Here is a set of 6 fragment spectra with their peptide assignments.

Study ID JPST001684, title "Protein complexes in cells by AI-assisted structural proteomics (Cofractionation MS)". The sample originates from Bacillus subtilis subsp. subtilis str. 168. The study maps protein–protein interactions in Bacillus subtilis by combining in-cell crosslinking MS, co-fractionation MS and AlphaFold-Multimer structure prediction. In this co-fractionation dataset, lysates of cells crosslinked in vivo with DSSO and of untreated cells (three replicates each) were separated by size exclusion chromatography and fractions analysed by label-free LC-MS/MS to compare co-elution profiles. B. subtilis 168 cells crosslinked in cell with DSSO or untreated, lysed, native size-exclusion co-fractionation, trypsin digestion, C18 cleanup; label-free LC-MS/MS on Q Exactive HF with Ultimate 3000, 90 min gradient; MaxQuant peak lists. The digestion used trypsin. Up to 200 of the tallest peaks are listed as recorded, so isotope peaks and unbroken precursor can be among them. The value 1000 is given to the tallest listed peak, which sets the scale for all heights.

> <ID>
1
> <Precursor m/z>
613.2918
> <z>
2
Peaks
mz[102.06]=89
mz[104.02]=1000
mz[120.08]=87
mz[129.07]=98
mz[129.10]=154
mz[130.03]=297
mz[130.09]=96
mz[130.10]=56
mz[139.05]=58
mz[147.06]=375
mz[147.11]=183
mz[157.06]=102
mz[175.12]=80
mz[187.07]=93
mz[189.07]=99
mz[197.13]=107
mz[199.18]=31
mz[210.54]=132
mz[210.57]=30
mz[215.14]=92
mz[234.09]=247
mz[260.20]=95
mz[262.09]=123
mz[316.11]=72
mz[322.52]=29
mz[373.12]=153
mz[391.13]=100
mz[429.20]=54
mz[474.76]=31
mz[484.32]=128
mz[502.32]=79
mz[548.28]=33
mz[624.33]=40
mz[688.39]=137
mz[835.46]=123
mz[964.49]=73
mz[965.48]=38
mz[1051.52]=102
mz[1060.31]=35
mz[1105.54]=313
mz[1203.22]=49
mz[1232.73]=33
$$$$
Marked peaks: [(147.11, "y1"), (260.20, "y2"), (502.32, "y4"), (688.39, "y6"), (835.46, "y7"), (262.09, "b2"), (391.13, "b3"), (129.10, "y1-H2O"), (130.09, "y1-NH3"), (373.12, "b3-H2O"), (147.06, "a1"), (234.09, "a2"), (316.11, "int GEE"), (102.06, "imm(E)"), (120.08, "imm(F)")]
Peptide: C[+71.0371]SEFGEELIK, strong
Measured neutral mass: 1224.569 Da

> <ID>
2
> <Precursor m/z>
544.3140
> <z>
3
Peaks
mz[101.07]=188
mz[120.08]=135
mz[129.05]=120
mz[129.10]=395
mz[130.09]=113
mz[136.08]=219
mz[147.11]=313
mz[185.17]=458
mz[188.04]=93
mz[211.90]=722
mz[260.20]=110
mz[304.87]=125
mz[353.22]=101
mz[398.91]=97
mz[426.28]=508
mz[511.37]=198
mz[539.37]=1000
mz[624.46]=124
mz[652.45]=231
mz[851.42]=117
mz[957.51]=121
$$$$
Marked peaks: [(147.11, "y1"), (260.20, "y2"), (851.42, "y7"), (426.28, "b4"), (539.37, "b5"), (652.45, "b6"), (129.10, "y1-H2O"), (130.09, "y1-NH3"), (511.37, "a5"), (624.46, "a6"), (101.07, "imm(Q)"), (136.08, "imm(Y)")]
Peptide: RVGLLLQNQDAYLK, strong
Explained intensity: 64%; Measured neutral mass: 1629.920 Da; Order taken from the database: R1-L4, N8-Y12

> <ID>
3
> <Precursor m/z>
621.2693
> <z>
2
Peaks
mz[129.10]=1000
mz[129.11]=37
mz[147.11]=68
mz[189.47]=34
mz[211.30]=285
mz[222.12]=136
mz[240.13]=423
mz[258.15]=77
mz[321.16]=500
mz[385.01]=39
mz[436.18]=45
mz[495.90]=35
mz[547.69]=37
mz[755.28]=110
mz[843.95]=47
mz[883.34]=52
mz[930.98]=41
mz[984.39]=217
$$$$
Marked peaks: [(147.11, "y1"), (321.16, "y2"), (436.18, "y3"), (755.28, "y6"), (883.34, "y8"), (984.39, "y9"), (258.15, "b2"), (129.10, "y1-H2O"), (240.13, "b2-H2O")]
Peptide: EKTGAGMMDC[+71.0371]K, strong
Measured neutral mass: 1240.524 Da

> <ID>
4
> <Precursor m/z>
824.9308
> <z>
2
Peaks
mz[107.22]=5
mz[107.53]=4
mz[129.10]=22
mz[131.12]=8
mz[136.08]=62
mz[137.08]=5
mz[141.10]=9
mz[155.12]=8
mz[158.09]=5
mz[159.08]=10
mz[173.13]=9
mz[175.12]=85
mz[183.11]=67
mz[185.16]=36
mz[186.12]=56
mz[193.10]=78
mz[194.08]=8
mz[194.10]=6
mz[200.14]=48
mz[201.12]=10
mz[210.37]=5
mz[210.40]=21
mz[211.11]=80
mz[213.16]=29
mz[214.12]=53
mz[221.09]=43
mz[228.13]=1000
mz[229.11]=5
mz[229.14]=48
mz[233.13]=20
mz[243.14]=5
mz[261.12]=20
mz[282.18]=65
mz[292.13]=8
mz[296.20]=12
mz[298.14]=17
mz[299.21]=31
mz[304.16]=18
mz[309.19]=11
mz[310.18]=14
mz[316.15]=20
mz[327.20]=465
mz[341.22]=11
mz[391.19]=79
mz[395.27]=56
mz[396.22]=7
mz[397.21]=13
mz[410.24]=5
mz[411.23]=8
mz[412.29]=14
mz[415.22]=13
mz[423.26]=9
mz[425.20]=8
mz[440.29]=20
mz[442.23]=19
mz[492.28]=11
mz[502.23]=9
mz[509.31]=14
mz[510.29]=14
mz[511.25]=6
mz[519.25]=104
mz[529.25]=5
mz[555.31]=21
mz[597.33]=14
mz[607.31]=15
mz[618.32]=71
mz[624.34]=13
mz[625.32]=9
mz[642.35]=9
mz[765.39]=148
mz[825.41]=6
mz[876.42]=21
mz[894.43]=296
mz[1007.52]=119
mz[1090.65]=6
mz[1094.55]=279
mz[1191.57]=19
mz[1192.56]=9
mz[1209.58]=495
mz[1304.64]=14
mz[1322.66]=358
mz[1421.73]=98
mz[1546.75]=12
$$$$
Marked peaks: [(175.12, "y1"), (304.16, "y2"), (391.19, "y3"), (519.25, "y4"), (618.32, "y5"), (765.39, "y6"), (894.43, "y7"), (1007.52, "y8"), (1094.55, "y9"), (1209.58, "y10"), (1322.66, "y11"), (1421.73, "y12"), (228.13, "b2"), (327.20, "b3"), (440.29, "b4"), (555.31, "b5"), (642.35, "b6"), (158.09, "y1-NH3"), (502.23, "y4-NH3"), (876.42, "y7-H2O"), (1191.57, "y10-H2O"), (1192.56, "y10-NH3"), (1304.64, "y11-H2O"), (211.11, "b2-NH3"), (309.19, "b3-H2O"), (310.18, "b3-NH3"), (423.26, "b4-NH3"), (624.34, "b6-H2O"), (625.32, "b6-NH3"), (200.14, "a2"), (299.21, "a3"), (412.29, "a4"), (173.13, "int SI-CO"), (183.11, "int SI-H2O"), (185.16, "int VL-CO"), (186.12, "int NV-CO"), (201.12, "int SI"), (213.16, "int VL"), (214.12, "int NV"), (243.14, "int IE"), (298.14, "int LDS-H2O"), (316.15, "int LDS"), (415.22, "int VLDS"), (442.23, "int NVLD"), (229.14, "b2 13C")]
Peptide: LNVLDSIEFVQSER, very strong
Explained intensity: 87%; Measured neutral mass: 1647.847 Da; Order taken from the database: L1-N2

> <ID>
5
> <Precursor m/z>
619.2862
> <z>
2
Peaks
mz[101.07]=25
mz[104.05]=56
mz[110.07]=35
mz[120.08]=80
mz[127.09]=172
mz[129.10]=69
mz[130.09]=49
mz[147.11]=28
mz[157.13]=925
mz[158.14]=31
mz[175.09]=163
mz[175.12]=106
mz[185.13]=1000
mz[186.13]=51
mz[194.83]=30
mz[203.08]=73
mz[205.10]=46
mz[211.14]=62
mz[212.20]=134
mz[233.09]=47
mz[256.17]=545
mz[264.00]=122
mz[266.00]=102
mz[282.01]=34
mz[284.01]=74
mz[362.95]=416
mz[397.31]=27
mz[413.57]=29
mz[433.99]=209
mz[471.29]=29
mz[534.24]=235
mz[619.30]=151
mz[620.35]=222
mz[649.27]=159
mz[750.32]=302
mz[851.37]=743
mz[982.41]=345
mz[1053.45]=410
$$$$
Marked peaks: [(175.12, "y1"), (534.24, "y4"), (649.27, "y5"), (750.32, "y6"), (851.37, "y7"), (982.41, "y8"), (1053.45, "y9"), (185.13, "b2"), (256.17, "b3"), (157.13, "a2"), (175.09, "int AM-CO"), (203.08, "int AM"), (205.10, "int MT-CO"), (233.09, "int MT"), (104.05, "imm(M)"), (158.14, "a2 13C"), (186.13, "b2 13C")]
Peptide: ALAMTTDC[+71.0371]NAR, strong
Measured neutral mass: 1236.558 Da

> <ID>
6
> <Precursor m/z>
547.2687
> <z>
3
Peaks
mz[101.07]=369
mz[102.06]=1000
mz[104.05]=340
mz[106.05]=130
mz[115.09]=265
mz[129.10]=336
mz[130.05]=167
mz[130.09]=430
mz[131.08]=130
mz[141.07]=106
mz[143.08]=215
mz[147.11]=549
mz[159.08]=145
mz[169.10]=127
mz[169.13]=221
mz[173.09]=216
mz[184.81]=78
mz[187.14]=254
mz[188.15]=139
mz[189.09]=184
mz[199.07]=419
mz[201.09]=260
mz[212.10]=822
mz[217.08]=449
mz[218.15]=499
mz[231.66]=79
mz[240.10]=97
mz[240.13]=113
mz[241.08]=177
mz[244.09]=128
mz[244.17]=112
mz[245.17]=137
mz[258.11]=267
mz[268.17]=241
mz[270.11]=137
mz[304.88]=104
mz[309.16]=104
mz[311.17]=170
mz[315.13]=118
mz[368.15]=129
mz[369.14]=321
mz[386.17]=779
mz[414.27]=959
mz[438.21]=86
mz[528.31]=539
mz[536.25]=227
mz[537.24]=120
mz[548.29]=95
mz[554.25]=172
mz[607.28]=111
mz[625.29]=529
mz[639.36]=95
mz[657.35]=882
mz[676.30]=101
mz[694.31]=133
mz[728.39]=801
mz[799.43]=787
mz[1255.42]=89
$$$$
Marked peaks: [(147.11, "y1"), (218.15, "y2"), (414.27, "y4"), (528.31, "y5"), (657.35, "y6"), (728.39, "y7"), (799.43, "y8"), (258.11, "b2"), (386.17, "b3"), (554.25, "b5"), (625.29, "b6"), (129.10, "y1-H2O"), (130.09, "y1-NH3"), (240.10, "b2-H2O"), (241.08, "b2-NH3"), (368.15, "b3-H2O"), (369.14, "b3-NH3"), (536.25, "b5-H2O"), (607.28, "b6-H2O"), (694.31, "b7-H2O"), (101.07, "a1"), (115.09, "int AA-CO"), (131.08, "int AS-CO"), (141.07, "int AS-H2O"), (143.08, "int AA"), (159.08, "int AS"), (169.10, "int PA"), (173.09, "int EA-CO"), (189.09, "int SE-CO"), (199.07, "int SE-H2O"), (201.09, "int EA"), (212.10, "int NP"), (217.08, "int SE"), (240.13, "int PAA"), (244.09, "int EN"), (268.17, "int PVA"), (311.17, "int NPV"), (315.13, "int AEN"), (102.06, "imm(E)")]
Peptide: QEQPAASEAAENPVAK, very strong
Explained intensity: 85%; Measured neutral mass: 1638.784 Da; Order taken from the database: Q1-E2, P4-A5, S7-E8, P13-V14